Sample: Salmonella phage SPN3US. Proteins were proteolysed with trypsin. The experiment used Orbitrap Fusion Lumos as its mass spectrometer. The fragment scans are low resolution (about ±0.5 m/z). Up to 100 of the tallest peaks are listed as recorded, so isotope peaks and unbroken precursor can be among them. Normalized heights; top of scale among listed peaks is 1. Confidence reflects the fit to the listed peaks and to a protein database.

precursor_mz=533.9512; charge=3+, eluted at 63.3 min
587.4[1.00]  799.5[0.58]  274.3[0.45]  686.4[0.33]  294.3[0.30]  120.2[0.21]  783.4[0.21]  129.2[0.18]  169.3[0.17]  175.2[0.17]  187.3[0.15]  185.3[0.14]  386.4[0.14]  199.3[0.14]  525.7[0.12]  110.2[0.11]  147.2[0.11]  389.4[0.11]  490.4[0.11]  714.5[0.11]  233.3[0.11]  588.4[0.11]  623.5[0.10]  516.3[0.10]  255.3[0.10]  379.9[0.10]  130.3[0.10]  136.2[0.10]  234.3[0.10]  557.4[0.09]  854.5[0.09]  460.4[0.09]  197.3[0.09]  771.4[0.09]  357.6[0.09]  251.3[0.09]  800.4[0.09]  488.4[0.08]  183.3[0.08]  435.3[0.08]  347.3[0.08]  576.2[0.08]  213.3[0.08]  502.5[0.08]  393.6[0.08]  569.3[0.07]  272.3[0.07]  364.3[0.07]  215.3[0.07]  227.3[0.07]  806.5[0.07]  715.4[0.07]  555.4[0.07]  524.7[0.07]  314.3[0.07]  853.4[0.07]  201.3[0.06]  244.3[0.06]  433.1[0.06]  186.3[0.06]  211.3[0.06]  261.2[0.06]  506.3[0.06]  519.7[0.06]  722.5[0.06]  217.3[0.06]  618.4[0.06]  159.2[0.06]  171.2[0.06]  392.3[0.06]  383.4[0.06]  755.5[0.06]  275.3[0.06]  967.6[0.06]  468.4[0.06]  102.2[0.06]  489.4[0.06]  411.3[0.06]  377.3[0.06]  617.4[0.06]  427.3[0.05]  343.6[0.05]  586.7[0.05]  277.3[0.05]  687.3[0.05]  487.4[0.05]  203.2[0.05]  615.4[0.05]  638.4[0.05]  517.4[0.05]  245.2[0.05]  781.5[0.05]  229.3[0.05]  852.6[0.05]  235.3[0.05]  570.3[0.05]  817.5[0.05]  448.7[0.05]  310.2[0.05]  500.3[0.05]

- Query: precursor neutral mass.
  1598.832 Da, the result of (m/z minus 1.00728) times 3.

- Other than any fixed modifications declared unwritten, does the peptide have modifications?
  Yes. Reportable: carbamidomethylation on C5.

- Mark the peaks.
  175.2 → y1
274.3 → y2
389.4 → y3
490.4 → y4
587.4 → y5
294.3 → y5 2+
686.4 → y6
783.4 → y7
392.3 → y7 2+
506.3 → y9 2+
227.3 → b2
817.5 → b7
569.3 → y5-H2O
411.3 → b4-H2O
799.5 → b7-H2O
199.3 → a2
588.4 → y5 isotope
687.3 → y6 isotope
800.4 → b7-H2O isotope

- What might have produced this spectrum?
  LLTTC(cam)DIPVPTDVR
Reliability: confident